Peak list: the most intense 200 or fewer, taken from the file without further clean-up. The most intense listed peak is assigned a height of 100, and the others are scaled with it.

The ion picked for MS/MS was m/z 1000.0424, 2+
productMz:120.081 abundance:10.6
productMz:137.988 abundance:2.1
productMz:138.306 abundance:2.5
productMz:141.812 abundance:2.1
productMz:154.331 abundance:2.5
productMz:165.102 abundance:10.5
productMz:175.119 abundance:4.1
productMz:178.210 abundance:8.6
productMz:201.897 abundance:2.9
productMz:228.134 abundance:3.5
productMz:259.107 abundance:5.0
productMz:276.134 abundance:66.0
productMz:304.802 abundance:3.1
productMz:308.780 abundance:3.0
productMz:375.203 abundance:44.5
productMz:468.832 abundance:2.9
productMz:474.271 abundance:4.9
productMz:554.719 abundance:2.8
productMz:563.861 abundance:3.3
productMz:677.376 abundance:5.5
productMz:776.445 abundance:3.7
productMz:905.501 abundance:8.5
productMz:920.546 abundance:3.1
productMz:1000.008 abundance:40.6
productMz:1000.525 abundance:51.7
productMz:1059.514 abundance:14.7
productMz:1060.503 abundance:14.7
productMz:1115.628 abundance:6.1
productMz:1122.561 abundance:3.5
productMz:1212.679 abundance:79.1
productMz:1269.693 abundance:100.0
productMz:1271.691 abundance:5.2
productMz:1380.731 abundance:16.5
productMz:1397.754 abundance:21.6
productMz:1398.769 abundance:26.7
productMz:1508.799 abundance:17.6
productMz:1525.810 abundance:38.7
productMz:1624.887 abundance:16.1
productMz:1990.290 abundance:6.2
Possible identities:
#1 FQVVQQGPPIEVFQLNR | very strong, 99%
Mods: none
Chemical formula: C92H143N25O25
Theoretical neutral mass: 1998.0687 Da
Error: +0.8 ppm
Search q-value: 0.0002
Protein: Aspartate aminotransferase (LOC113492937, A0A7E5VE02)
Protein positions: 5-21
Measured neutral mass: 1998.070 Da
Stretches of unproven order: F1-Q2, P9-I10, F13-N16
Fragment ions: 1269.693: y11+, 1212.679: y10+, 276.134: b2+, 375.203: b3+, 1525.810: y13+, 1398.769: y12+ iso1, 1397.754: y12+, 1508.799: y13-NH3+, 1380.731: y12-NH3+, 1624.887: y14+, 120.081: imm. F, 905.501: y7+, 1115.628: y9+, 677.376: y5+, 259.107: b2-NH3+, 474.271: b4+, 175.119: y1+, 776.445: y6+, 228.134: internal QV

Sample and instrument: Species listed for the study: Spodoptera frugiperda and Trichoplusia ni. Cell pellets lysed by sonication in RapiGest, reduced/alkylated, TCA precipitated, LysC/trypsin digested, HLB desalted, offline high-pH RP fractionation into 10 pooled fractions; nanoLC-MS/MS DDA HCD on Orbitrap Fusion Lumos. Conditions of this sample: strain: High Five; material: cells; extract: tryptic peptides, high pH reversed-phase prefractionated; method: MaxQuant Andromeda peak list, HCD FTMS. Proteins were proteolysed with trypsin. Peaks come from MaxQuant's processed lists, in which most multiply charged fragments are given as 1+.